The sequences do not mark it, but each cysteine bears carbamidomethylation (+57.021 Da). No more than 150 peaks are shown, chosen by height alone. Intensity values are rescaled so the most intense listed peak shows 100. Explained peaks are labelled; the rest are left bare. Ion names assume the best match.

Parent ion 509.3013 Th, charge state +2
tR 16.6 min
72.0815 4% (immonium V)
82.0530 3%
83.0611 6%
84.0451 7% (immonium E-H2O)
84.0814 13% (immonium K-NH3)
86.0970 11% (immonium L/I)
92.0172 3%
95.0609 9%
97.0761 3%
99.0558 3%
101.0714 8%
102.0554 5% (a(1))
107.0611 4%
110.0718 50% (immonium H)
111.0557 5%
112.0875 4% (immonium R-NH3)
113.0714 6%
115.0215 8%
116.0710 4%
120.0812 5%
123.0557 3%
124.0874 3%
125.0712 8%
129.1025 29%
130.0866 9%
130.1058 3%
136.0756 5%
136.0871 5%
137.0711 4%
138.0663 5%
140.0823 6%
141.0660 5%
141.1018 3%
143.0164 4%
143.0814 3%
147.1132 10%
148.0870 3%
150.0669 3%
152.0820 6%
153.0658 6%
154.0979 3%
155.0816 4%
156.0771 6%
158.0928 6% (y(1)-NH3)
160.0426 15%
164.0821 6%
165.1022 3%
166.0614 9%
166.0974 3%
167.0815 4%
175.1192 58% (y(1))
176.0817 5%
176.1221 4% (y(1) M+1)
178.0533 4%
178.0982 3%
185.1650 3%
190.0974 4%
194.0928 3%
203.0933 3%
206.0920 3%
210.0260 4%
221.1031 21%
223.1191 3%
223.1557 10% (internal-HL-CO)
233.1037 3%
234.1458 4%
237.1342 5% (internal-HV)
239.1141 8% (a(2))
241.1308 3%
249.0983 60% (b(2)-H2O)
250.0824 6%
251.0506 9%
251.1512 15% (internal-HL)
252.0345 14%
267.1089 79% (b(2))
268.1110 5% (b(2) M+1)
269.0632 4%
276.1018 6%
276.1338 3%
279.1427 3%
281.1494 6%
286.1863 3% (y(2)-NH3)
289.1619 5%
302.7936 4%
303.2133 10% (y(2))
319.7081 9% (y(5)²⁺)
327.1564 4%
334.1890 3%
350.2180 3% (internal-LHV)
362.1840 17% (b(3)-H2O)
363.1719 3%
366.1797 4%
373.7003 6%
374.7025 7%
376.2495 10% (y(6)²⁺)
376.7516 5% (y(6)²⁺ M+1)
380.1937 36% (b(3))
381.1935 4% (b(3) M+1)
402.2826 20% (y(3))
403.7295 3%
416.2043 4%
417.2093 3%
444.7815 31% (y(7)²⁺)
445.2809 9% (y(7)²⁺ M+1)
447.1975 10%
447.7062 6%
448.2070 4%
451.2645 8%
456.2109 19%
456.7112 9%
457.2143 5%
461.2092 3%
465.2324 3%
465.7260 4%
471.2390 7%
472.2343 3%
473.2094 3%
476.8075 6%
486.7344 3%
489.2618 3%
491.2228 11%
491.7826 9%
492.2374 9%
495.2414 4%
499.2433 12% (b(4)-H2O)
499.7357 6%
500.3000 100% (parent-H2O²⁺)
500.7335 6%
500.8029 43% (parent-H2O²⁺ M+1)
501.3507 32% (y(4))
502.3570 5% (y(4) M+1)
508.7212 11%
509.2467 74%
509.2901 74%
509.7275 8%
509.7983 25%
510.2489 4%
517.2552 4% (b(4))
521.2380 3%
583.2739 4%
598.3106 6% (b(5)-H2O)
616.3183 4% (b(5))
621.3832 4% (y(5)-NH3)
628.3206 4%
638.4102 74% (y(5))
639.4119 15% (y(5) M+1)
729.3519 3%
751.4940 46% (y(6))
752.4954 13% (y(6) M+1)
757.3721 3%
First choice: EHLHVVKR
Chance of being right: 99%
Runners-up: none found
Modified residues: none
Molecular formula: C45H76N16O11
Monoisotopic mass: 1016.5879 Da
Cleavages seen: 7 of 7
Source protein: Protein ERGIC-53 (Lman1, Q9D0F3)
Residues: 448-455
Order taken from the database: none

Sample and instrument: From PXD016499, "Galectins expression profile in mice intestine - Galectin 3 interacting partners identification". The sample is from Mus musculus. The digestion used trypsin. Ion dissociation was performed by HCD.